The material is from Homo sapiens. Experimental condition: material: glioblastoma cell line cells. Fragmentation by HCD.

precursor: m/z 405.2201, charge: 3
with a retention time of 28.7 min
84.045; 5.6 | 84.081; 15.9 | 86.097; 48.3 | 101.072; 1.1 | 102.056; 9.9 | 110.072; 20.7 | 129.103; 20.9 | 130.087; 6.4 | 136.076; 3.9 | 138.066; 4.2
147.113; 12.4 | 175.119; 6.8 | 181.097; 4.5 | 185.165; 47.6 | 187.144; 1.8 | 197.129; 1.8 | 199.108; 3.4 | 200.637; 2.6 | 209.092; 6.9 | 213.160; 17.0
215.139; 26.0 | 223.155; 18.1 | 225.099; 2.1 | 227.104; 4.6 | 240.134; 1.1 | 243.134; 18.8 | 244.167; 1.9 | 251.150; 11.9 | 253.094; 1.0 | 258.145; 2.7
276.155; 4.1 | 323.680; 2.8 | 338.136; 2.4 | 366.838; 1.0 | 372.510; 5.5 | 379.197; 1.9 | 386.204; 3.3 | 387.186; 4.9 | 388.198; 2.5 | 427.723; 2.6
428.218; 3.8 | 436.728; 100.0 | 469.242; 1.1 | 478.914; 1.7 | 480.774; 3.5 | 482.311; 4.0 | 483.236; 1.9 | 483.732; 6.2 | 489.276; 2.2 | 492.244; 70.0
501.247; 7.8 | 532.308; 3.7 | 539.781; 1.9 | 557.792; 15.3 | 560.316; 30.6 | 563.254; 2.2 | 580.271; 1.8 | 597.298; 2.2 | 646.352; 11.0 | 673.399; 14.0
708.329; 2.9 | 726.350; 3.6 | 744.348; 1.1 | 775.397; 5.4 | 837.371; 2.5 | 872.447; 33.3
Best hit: VLEPENKQEK
P(correct): 99%
Competing matches: -
PTMs: none
Elemental formula: C52H88N14O19
Precursor mass error: +2.8 ppm
Share of listed intensity explained: 75%
Bond coverage: 8 of 9
Protein match: Remodeling and spacing factor 1 (RSF1, Q96T23)
Neutral mass: 1212.638 Da
Peaks accounted for:
| m/z | ion |
|---|---|
| 84.05 | imm E-H2O |
| 84.08 | imm K-NH3 |
| 86.10 | imm L/I |
| 101.07 | imm Q |
| 102.06 | imm E |
| 129.10 | y1-H2O+ |
| 130.09 | y1-NH3+ |
| 147.11 | y1+ |
| 185.17 | a2+ |
| 199.11 | int(EP-CO) |
| 209.09 | int(EP-H2O) |
| 213.16 | b2+ |
| 215.14 | int(LE-CO) |
| 227.10 | int(EP) |
| 243.13 | int(LE) |
| 258.15 | y2-H2O+ |
| 276.16 | y2+ |
| 323.68 | y5++ |
| 379.20 | y6-H2O++ |
| 386.20 | y3-H2O+ |
| 387.19 | y3-NH3+ |
| 388.20 | y6++ |
| 427.72 | y7-H2O++ |
| 428.22 | y7-NH3++ |
| 436.73 | y7++ |
| 469.24 | int(PENK) |
| 492.24 | y8-H2O++ |
| 501.25 | y8++ |
| 532.31 | y4+ |
| 557.79 | y9++ |
| 597.30 | int(PENKQ) |
| 646.35 | y5+ |
| 775.40 | y6+ |
| 872.45 | y7+ |